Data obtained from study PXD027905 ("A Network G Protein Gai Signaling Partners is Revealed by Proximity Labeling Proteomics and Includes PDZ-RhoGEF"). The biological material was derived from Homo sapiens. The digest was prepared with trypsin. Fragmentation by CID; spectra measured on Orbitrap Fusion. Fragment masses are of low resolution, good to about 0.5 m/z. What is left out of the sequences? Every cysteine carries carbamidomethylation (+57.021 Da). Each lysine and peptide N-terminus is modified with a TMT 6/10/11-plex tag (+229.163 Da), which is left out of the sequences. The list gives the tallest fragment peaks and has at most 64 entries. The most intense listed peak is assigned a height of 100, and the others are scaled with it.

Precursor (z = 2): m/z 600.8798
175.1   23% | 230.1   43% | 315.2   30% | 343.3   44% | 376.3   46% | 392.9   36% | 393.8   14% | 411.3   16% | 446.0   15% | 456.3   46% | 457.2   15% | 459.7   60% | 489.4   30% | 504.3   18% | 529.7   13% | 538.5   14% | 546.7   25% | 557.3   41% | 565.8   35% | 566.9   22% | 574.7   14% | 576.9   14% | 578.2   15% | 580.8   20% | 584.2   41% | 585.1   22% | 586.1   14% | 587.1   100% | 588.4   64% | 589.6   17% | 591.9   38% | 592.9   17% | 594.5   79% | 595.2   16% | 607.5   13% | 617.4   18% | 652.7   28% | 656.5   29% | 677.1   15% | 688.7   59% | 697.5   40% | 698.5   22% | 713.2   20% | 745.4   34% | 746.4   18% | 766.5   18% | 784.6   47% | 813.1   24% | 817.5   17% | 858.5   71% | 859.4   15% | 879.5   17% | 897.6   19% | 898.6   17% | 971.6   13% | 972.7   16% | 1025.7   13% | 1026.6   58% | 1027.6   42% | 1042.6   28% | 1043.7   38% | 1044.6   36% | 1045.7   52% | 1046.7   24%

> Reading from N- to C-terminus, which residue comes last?
Arginine, i.e. R.

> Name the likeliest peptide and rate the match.
LLQLSLER, 95%

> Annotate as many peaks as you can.
175.1: y1; 315.2: a1; 343.3: b1; 456.3: b2; 457.2: b2 isotope; 504.3: y4; 584.2: b3; 591.9: precursor-H2O++; 617.4: y5; 697.5: b4; 698.5: b4 isotope; 745.4: y6; 746.4: y6 isotope; 766.5: b5-H2O; 784.6: b5; 858.5: y7; 859.4: y7 isotope; 879.5: b6-H2O; 897.6: b6; 1026.6: b7; 1027.6: b7 isotope

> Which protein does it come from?
Angiomotin-like protein 2 (AMOTL2, Q9Y2J4), residues 162 to 169 (not unique: other genes encoding it, 1).

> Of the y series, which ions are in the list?
y1, y4, y5, y6 and y7.

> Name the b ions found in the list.
b1, b2, b3, b4, b5, b6 and b7.